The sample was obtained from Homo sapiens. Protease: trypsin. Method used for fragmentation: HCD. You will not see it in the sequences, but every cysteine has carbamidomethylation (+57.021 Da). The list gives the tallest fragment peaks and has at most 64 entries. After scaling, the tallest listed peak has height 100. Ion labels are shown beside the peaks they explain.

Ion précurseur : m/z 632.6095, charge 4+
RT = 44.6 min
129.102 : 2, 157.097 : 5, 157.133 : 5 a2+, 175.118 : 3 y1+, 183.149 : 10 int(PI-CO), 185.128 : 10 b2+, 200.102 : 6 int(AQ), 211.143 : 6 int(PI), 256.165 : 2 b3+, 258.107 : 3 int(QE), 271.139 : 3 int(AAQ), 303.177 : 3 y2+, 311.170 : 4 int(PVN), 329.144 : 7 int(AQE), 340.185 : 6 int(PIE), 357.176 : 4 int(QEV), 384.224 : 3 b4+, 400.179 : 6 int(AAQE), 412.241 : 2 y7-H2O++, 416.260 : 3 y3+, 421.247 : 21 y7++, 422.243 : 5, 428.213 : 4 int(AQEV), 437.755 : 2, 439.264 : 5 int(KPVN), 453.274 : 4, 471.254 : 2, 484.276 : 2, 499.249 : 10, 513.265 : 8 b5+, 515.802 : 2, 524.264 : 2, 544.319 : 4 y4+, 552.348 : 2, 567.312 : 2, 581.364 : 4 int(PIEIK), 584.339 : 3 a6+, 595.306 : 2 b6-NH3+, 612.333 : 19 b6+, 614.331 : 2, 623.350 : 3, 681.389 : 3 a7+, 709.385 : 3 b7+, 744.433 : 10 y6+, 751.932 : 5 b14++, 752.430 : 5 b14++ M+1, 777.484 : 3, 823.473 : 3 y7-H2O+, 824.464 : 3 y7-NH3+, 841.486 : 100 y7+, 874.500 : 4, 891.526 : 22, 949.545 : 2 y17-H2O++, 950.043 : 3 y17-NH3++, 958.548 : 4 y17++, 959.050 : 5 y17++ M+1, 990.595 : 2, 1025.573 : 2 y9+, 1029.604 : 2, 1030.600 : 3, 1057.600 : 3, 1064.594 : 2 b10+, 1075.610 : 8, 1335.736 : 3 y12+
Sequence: IAAQEVPIEIKPVNPSPLSQLQR
Posterior probability: 0.99
Mods: none | Monoisotopic mass: 2526.4170 Da | Mass error: -3.2 ppm | Intensity explained: 77% | Bonds covered: 15 of 22 | Protein's organism: Homo sapiens | Order not fixed by the main ion series: I1-A2, I8-I10, P12-N14, P15-S16, L18-S19